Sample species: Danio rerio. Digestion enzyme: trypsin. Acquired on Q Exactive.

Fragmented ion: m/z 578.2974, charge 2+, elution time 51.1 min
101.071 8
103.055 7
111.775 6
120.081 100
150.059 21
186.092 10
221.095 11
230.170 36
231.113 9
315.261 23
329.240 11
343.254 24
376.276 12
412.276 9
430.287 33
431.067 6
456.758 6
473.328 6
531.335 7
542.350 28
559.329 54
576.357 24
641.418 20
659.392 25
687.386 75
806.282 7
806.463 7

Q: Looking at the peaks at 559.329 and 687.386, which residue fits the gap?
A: The residue mass of glutamine (Q) is 128.059, which matches the gap of 128.057.

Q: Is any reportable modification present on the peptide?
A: Yes, report a TMT 6/10/11-plex tag on the N-terminus.

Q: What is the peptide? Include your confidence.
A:
1. (+229.16)-ISEQFTAM	99%

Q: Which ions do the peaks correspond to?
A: y1 (150.059); y2 (221.095); b1 (343.254); b2 (430.287); b3 (559.329); b4 (687.386); b2-H2O (412.276); a1 (315.261); a3 (531.335); a4 (659.392); immonium Q (101.071); immonium F (120.081); intact tag (230.170)

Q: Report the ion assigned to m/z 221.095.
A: The signal at m/z 221.095 is annotated y2: the last 2 residues (AM), charge 1+.

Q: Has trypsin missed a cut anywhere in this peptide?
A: No missed cleavages.

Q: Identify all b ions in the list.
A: b1, b2, b3 and b4.